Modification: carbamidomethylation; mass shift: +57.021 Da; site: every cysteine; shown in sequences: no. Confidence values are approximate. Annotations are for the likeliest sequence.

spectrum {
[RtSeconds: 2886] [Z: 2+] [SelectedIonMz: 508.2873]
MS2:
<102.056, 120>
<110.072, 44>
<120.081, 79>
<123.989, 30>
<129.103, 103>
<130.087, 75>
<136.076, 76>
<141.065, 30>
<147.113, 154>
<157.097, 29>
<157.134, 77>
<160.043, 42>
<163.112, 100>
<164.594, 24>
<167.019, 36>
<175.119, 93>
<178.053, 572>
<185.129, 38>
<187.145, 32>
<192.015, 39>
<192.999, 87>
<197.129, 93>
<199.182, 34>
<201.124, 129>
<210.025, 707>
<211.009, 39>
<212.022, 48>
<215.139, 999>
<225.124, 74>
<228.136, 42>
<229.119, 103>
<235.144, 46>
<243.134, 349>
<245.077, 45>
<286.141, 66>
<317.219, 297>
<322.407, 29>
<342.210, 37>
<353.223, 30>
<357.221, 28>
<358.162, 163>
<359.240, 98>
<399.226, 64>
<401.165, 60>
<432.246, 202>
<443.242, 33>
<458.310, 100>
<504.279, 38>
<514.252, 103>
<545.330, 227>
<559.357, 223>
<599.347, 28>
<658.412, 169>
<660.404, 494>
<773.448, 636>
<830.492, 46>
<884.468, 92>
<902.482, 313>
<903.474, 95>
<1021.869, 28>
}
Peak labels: 215.139: a2, 773.448: y7, 243.134: b2, 902.482: y8, 317.219: y3, 545.330: y5, 432.246: y4, 658.412: y6, 358.162: b3, 147.113: y1, 201.124: internal DI-CO, 102.056: immonium E, 129.103: y1-H2O, 229.119: internal DI, 884.468: y8-H2O, 130.087: y1-NH3, 225.124: b2-H2O, 286.141: internal IDG, 399.226: internal IIDG, 245.077: internal ED
Peptide candidates: {"LEDIIDGIK": 0.99}
Modifications: none
Theoretical neutral mass: 1014.5597 Da
Error: +0.3 ppm
Intensity explained: 53%
Backbone bonds with an ion: 7 of 8
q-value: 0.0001
Measured neutral mass: 1014.560 Da

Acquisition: The proteins were cleaved with trypsin. Peptides were fragmented with HCD and the spectra were recorded on Q Exactive.